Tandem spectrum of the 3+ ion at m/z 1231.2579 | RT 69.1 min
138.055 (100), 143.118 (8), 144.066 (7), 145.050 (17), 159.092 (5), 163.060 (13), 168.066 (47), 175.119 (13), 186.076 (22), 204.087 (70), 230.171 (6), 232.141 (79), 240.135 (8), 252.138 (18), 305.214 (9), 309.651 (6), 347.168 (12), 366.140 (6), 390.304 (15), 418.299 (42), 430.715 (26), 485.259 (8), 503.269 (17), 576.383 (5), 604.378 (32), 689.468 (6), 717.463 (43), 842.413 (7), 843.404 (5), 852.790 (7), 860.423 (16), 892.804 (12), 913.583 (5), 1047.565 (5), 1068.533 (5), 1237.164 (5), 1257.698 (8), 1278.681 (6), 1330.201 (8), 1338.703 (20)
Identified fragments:
175.119,y1 +R
232.141,y2 +G
347.168,y3 +D
503.269,y4 +R
252.138,y4^2
309.651,y5^2 +D
860.423,y7 +LE
430.715,y7^2
418.299,b1 +[TMTpro]-L
604.378,b2 +W
717.463,b3 +L
913.583,b5 +PV
485.259,y4-H2O
842.413,y7-H2O
843.404,y7-NH3
390.304,a1
576.383,a2
689.468,a3
138.055,ox HexNAc fragment
144.066,ox HexNAc fragment
168.066,ox HexNAc-2H2O
186.076,ox HexNAc-H2O
204.087,ox HexNAc
366.140,ox HexHexNAc
892.804,Y1^3
1068.533,Y4^3
1237.164,Y0^2
1338.703,Y1^2
159.092,imm. W
305.214,intact tag
Potential peptides:
  [TMTpro]-LWLPVN[Glycan:HexNAc2Hex5]LTWADLEDRDGR selected as M+2, probability 0.90
Modifications: a TMTpro tag on the N-terminus and an N-glycan of composition HexNAc2Hex5 on N6
Monoisotopic mass: 3688.7315 Da
Intensity explained: 88%
Bonds covered: 10 of 17
Precursor neutral mass: 3690.752 Da (M+2 peak)
Order taken from the database: P4-V5, N6-D11, L12-E13

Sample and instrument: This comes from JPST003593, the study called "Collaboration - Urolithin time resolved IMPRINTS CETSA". This one is from Homo sapiens. Experimental condition: strain: HEK293; material: cells; fraction: 18. Digestion enzyme: trypsin. These are HCD spectra acquired on Q Exactive.